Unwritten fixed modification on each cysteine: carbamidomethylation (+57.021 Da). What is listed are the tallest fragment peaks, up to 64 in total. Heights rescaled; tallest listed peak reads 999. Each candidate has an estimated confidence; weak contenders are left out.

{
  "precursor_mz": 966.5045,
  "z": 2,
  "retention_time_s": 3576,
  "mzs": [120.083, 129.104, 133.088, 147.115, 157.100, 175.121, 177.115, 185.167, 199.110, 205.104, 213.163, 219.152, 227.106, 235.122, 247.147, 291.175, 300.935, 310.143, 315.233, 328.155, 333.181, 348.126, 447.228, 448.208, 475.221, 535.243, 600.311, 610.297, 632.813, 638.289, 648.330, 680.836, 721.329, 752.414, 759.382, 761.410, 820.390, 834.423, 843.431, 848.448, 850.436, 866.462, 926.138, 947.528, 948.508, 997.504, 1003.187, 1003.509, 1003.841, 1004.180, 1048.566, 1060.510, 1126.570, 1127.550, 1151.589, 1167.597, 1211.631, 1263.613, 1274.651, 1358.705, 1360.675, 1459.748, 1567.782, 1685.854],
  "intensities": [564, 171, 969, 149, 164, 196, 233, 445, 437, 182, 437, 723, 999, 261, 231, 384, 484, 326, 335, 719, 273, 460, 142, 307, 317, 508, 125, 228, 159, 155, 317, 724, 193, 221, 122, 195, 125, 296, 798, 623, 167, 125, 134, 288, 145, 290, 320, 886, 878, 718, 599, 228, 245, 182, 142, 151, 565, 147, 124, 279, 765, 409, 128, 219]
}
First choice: FVPETFYTVSLLSN(deam)GEK
Confidence in the match: fairly confident, 95%
Formula: C90H134N18O29 | Precursor error: +19.7 ppm | Explained intensity: 38% | Bond coverage: 13 of 16 | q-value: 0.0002 | Species: Carnobacterium maltaromaticum | Order taken from the database: F1-V2, P3-E4, G15-E16
Peaks accounted for:
- y15++, 843.431
- a2, 219.152
- PET internal, 328.155
- y8, 848.448
- y10, 1048.566
- y11, 1211.631
- Imm-F, 120.083
- y5, 535.243
- y13, 1459.748
- PET-H2O internal, 310.143
- y6, 648.330
- y4, 448.208
- y15-H2O++, 834.423
- y9, 947.528
- y12, 1358.705
- y3, 333.181
- b2, 247.147
- y15, 1685.854
- y7, 761.410
- y1-H2O, 129.104
- PETFY internal, 638.289
- y1, 147.115

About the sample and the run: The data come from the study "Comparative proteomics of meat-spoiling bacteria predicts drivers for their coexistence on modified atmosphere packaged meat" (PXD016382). Sample conditions: material: bacterial cells; medium: meat simulation medium; time: exponential growth phase. The digesting enzyme was trypsin. Fragmentation: HCD; instrument: Q Exactive HF-X.